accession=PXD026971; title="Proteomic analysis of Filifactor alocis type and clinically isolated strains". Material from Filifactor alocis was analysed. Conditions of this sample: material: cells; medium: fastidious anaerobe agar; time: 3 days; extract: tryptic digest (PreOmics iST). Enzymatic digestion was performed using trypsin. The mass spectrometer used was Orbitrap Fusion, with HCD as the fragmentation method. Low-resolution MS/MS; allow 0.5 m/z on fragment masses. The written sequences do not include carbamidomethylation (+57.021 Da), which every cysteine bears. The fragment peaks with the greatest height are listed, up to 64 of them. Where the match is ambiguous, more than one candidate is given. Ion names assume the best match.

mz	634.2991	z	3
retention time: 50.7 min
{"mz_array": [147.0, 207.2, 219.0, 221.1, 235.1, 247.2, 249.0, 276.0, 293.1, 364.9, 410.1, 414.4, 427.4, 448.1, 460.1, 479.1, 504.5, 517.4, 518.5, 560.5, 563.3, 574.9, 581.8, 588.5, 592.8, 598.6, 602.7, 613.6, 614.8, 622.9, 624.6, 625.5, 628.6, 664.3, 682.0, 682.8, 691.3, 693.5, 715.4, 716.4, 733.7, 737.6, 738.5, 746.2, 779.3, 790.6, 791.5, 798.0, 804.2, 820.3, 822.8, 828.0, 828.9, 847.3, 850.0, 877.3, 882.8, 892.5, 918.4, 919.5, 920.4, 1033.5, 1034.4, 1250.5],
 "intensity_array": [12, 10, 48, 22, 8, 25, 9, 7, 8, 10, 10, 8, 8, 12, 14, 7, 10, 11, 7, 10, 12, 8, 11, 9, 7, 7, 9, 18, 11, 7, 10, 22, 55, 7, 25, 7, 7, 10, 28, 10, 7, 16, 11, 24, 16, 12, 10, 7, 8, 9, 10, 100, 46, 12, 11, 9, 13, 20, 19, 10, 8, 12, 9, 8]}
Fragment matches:
y1: 147.0
y2: 276.0
y5: 691.3
y6: 790.6
y8: 918.4
y8(2+): 460.1
y9: 1033.5
y9(2+): 517.4
y10(2+): 581.8
y11(2+): 625.5
y12(2+): 682.0
y13(2+): 746.2
y14(2+): 828.0
y15(2+): 877.3
b2: 247.2
b3: 410.1
a2: 219.0
precursor-H2O(3+): 628.6
y8 13C: 919.5
y9 13C: 1034.4
Assignment: M(ox)VYELSEDGAVCRVEK
Est. probability: 99%
Modified residues: oxidation on M1; Chemical formula: C79H129N21O29S2; Error: +2.5 ppm; Share of listed intensity explained: 47%; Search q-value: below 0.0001; Source protein: Uncharacterized protein (HMPREF0389_01455, D6GTL7); Position in protein: 103-118; Species: Filifactor alocis